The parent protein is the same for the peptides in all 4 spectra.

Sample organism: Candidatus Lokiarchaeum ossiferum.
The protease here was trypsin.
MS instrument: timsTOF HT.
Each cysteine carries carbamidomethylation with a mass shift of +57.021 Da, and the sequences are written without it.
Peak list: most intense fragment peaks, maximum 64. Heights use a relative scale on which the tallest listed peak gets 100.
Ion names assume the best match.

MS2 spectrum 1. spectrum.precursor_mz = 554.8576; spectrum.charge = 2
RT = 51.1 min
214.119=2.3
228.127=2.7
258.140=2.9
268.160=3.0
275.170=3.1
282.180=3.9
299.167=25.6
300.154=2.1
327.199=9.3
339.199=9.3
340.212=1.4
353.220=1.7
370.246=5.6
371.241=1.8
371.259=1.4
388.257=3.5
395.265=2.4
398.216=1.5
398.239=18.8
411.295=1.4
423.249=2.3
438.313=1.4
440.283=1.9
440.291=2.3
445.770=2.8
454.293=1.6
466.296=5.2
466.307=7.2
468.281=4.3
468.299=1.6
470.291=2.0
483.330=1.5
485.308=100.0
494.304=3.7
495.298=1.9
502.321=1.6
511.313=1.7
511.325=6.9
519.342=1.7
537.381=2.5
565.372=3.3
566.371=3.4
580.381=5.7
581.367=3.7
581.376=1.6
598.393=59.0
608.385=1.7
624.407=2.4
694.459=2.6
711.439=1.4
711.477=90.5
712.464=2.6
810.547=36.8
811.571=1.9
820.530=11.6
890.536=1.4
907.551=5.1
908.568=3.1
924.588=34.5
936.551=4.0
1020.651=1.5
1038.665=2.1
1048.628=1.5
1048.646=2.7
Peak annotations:
275.17	y2+ +QK
388.26	y3+ +L
485.31	y4+ +P
598.39	y5+ +L
711.48	y6+ +L
810.55	y7+ +V
924.59	y8+ +N
519.34	y9++ +L
299.17	b3+ +ALN
398.24	b4+ +V
511.33	b5+ +L
624.41	b6+ +L
370.25	y3-H2O+
468.28	y4-NH3+
581.37	y5-NH3+
694.46	y6-NH3+
907.55	y8-NH3+
1020.65	y9-NH3+
494.30	b5-NH3+
483.33	a5+
214.12	internal NV
Call: ALNVLLPLQK
Reliability: near certain

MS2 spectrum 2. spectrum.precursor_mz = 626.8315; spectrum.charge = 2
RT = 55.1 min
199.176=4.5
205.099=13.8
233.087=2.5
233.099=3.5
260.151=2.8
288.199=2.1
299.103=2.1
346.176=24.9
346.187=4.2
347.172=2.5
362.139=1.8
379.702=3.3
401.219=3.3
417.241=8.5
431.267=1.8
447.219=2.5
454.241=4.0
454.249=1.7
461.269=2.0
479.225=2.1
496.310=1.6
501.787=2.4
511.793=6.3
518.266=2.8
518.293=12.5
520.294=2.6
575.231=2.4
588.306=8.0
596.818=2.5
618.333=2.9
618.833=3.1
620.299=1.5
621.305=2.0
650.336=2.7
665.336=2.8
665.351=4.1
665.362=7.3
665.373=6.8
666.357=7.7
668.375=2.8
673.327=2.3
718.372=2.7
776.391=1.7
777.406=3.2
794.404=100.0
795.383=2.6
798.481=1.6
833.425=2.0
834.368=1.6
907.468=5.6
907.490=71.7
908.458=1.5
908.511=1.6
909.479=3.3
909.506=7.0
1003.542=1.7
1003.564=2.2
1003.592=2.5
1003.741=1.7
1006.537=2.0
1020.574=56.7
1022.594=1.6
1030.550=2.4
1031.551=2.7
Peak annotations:
288.20	y2+ +LR
417.24	y3+ +E
518.29	y4+ +T
665.36	y5+ +F
794.40	y6+ +E
907.49	y7+ +I
454.25	y7++
1020.57	y8+ +L
233.10	b2+ +TM
346.18	b3+ +L
588.31	b5+ +IE
776.39	y6-H2O+
1003.54	y8-NH3+
501.79	y8-H2O++
205.10	a2+
Call: TMLIEFTELR
Reliability: near certain

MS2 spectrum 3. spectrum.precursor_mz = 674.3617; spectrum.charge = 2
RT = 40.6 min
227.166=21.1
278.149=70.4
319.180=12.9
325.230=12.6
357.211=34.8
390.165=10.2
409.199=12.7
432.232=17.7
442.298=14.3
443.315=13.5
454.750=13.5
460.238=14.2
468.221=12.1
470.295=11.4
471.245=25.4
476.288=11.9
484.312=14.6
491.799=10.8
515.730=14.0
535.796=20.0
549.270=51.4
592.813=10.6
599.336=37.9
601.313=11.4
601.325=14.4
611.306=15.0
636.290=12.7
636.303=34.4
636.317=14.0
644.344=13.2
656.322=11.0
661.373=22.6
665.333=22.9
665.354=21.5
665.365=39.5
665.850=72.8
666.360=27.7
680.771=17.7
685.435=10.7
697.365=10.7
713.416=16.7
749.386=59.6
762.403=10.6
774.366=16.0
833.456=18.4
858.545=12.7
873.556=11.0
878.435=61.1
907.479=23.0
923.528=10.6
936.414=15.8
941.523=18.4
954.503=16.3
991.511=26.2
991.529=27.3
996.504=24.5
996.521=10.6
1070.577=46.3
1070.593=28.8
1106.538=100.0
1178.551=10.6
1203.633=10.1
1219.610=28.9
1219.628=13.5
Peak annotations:
278.15	y2+ +MK
549.27	y5+ +AAE
636.30	y6+ +S
749.39	y7+ +L
878.44	y8+ +E
991.51	y9+ +I
1106.54	y10+ +D
1219.63	y11+ +L
357.21	b3+ +KLD
470.30	b4+ +I
599.34	b5+ +E
941.52	b9+
1070.58	b10+ +E
535.80	b10++
601.31	b11++ +M
390.17	y3-NH3+
923.53	b9-H2O+
665.35	parent-H2O++
665.85	parent-NH3++
471.25	internal LDIE
Call: KLDIELSAAEMK
Reliability: near certain

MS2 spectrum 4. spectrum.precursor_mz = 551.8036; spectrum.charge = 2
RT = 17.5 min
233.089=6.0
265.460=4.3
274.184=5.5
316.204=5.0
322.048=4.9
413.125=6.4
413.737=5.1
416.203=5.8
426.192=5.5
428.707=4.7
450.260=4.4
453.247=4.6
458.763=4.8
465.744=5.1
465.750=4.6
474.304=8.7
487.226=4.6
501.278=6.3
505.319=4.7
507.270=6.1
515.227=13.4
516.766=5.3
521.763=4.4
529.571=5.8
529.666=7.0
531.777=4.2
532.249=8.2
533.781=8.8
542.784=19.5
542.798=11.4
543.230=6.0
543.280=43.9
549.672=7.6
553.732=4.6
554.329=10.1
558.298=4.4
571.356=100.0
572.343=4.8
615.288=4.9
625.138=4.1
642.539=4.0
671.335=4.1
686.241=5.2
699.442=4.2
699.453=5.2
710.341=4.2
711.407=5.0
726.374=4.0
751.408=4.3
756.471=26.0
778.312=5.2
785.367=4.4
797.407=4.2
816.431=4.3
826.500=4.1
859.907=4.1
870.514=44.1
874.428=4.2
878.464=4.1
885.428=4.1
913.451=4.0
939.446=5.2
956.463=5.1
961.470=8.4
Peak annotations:
274.18	y2+ +VR
474.30	y4+ +VT
571.36	y5+ +P
699.45	y6+ +K
756.47	y7+ +G
870.51	y8+ +N
501.28	y9++ +M
532.25	b5+
554.33	y5-NH3+
515.23	b5-NH3+
542.80	parent-H2O++
Call: TMNGKPVTVR
Reliability: near certain

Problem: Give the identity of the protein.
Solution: pyruvate, phosphate dikinase (NEF87_001511, A0ABY6HRP1).

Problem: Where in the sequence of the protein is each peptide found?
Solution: KLDIELSAAEMK (172-183), ALNVLLPLQK (593-602), TMNGKPVTVR (611-620), TMLIEFTELR (635-644).

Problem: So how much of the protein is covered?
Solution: 42 of the 894 residues, or 5%.